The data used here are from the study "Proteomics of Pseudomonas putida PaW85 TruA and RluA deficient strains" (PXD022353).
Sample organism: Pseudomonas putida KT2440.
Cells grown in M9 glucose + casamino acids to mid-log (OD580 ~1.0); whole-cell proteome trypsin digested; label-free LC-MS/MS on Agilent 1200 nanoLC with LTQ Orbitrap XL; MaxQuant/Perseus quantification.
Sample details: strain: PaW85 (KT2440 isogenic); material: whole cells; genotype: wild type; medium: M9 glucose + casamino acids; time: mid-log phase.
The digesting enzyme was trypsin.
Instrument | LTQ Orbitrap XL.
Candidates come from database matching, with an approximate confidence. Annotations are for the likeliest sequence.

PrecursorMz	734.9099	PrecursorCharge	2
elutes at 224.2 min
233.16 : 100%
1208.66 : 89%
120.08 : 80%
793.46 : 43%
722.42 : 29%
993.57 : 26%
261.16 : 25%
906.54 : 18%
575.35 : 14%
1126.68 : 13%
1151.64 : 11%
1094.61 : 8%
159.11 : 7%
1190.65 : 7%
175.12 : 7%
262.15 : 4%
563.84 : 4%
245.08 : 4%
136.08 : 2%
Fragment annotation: 175.12 is y1+; 262.15 is y2+; 575.35 is y5+; 722.42 is y6+; 793.46 is y7+; 906.54 is y8+; 993.57 is y9+; 1094.61 is y10+; 1151.64 is y11+; 1208.66 is y12+; 261.16 is b2+; 1190.65 is y12-H2O+; 233.16 is a2+; 120.08 is F immonium
Suggested sequence: FLGGTSLAFSLLSR - 99%
PTMs: none | Formula: C68H109N17O19 | Monoisotopic mass: 1467.8086 Da | Bonds covered: 10 of 13 | Protein's organism: Pseudomonas putida